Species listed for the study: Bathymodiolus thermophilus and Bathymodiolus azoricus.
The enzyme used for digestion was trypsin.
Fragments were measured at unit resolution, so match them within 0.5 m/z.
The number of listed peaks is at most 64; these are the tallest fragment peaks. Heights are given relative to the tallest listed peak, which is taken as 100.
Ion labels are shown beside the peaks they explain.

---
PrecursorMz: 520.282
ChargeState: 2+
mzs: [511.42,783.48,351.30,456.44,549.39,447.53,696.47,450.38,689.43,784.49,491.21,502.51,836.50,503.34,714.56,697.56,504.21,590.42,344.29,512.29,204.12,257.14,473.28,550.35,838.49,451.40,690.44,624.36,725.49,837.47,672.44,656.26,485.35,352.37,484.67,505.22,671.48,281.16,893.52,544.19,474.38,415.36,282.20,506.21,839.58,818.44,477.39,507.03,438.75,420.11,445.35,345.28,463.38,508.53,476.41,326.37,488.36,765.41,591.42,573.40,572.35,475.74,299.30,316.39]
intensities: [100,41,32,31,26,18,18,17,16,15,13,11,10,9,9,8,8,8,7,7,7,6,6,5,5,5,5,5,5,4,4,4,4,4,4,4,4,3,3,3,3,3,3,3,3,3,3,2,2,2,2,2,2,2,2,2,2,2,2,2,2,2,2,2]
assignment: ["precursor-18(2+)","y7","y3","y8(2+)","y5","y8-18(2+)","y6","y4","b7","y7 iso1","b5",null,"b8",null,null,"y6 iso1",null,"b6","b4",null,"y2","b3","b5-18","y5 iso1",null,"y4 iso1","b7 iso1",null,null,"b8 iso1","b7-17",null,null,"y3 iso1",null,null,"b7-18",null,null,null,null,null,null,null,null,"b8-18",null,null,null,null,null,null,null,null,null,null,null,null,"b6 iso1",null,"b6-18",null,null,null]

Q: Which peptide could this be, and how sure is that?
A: AGQSFVVFGK (0.99)

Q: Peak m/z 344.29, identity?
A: The peak at m/z 344.29 comes from b4, that is, the first 4 residues (AGQS), charge 1+.

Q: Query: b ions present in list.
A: b3, b4, b5, b6, b7 and b8.

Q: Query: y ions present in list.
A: y2, y3, y4, y5, y6, y7 and y8.